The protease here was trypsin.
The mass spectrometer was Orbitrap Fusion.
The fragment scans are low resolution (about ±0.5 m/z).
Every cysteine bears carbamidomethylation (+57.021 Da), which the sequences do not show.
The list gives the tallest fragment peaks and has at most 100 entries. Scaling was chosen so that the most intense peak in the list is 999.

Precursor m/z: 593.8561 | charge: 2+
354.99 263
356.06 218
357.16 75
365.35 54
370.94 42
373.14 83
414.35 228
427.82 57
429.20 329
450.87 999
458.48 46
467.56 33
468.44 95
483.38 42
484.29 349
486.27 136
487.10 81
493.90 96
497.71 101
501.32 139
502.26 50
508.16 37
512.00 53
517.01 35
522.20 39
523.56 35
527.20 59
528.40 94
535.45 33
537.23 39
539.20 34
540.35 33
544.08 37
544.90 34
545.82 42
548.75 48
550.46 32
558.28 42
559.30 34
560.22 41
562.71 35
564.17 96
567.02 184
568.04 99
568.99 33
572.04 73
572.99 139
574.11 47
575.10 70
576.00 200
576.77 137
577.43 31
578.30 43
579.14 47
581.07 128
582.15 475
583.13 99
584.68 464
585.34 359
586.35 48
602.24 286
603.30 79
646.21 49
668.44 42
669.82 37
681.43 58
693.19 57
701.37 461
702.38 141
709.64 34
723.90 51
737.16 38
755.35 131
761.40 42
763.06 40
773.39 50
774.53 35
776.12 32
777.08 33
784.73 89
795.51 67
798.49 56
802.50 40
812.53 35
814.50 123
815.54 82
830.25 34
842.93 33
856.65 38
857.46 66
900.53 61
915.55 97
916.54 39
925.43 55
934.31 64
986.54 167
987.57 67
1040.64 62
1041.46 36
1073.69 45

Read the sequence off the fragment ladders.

The precursor appears at m/z 593.8561 with charge 2+; its neutral mass is 1185.698 Da.

For the y series, read from the C-terminus and start from water plus a proton (19.018):
y 414.35: +395.33 = a gap that this step does not resolve
y 501.32: +86.97 = S
y 602.24: +100.92 = T
y 701.37: +99.13 = V
y 814.50: +113.13 = L/I
y 915.55: +101.05 = T
y 986.54: +70.99 = A
y 1073.69: +87.15 = S
Gap between the last y ion and the whole peptide (MH+): 113.01 = L/I

b-ion series, N-terminus onward, starting at 1.007 (a proton):
b 373.14: +372.13 = perhaps W + W
b 486.27: +113.13 = L/I
b 773.39: +287.12 = a gap that fits M + R, or T + W (order open)
b 1040.64: +267.25 = a gap that this step does not resolve
Spacing between the final b ion and MH+ minus water: 128.05 = K/Q

Reading, N- to C-terminus: LSATLVTS{267.25}(K/Q) (unresolved stretches are given as masses). L = Leu or Ile.

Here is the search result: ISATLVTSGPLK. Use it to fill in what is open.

267.25 Da is GPL, whose residues add up to 267.158.
Its calculated mass is 1185.697 Da, and the precursor gives 1185.698.

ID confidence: 99%
Peaks accounted for: 414.35 y4; 501.32 y5; 602.24 y6; 701.37 y7; 814.50 y8; 915.55 y9; 986.54 y10; 493.90 y10 2+; 1073.69 y11; 373.14 b4; 486.27 b5; 773.39 b8; 1040.64 b11; 484.29 y5-NH3; 528.40 y11-H2O 2+; 668.44 b7-H2O; 755.35 b8-H2O; 812.53 b9-H2O; 584.68 precursor-H2O 2+; 502.26 y5 isotope; 603.30 y6 isotope; 702.38 y7 isotope; 815.54 y8 isotope; 916.54 y9 isotope; 987.57 y10 isotope; 1041.46 b11 isotope